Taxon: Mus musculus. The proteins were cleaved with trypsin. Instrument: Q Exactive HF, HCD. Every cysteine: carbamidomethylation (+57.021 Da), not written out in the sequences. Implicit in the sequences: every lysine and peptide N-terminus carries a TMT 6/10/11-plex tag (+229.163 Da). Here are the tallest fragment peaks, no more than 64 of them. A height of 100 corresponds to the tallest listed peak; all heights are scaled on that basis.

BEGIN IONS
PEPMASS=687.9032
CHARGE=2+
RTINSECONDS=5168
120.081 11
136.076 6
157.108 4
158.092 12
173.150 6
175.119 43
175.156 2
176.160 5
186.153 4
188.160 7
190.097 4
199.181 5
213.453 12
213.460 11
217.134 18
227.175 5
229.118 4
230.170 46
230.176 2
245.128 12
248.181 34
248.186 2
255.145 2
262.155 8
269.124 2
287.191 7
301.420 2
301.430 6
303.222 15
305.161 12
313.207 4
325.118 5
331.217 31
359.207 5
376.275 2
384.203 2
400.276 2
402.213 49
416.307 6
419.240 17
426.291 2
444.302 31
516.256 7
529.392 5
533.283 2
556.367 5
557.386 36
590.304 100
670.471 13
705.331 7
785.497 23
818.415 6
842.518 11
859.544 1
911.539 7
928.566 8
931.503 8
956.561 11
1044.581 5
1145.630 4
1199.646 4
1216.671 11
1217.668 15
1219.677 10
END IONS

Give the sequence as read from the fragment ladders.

The precursor has m/z 687.9032 and charge 2+, which gives a neutral mass of 1373.792 Da.

In the y series, reading runs from the C-terminus and begins at water plus a proton (19.018):
y1 175.119: +156.101 = R
y3 419.240: +244.121 = possibly F + P, or L/I + M
y4 533.283: +114.043 = N
y5 590.304: +57.021 = G
y6 705.331: +115.027 = D
y7 818.415: +113.084 = L/I
y8 931.503: +113.088 = L/I
y9 1044.581: +113.078 = L/I
From the last y ion up to MH+: 330.22 = T with the terminal +229.16

b series, read from the N-terminus, beginning at a proton (1.007):
b1 331.217: +330.210 = T with the terminal +229.16
b2 444.302: +113.085 = L/I
b3 557.386: +113.084 = L/I
b4 670.471: +113.085 = L/I
b5 785.497: +115.026 = D
b6 842.518: +57.021 = G
b7 956.561: +114.043 = N
From the last b ion to the whole peptide (MH+, less water): 400.23 = residues not identified by this step

Reading, N- to C-terminus: TLLLDGN{244.121}R (unresolved stretches are given as masses). Read L as L or I.

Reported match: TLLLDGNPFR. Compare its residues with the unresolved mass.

244.121: PF, 244.121 by calculation
Total: 1373.787 Da calculated, 1373.792 Da from the precursor.

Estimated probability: 99%
Identified fragments:
120.08 imm. F
157.11 y1-H2O
158.09 y1-NH3
175.12 y1
199.18 int. LL-CO
217.13 int. PF-CO
227.18 int. LL
229.12 int. LD
230.17 tag ion
245.13 int. PF
269.12 int. GNP
303.22 a1
305.16 y2-NH3
331.22 b1
402.21 y3-NH3
416.31 a2
419.24 y3
426.29 b2-H2O
444.30 b2
516.26 y4-NH3
529.39 a3
533.28 y4
557.39 b3
590.30 y5
670.47 b4
705.33 y6
785.50 b5
818.42 y7
842.52 b6
928.57 a7
931.50 y8
956.56 b7
1044.58 y9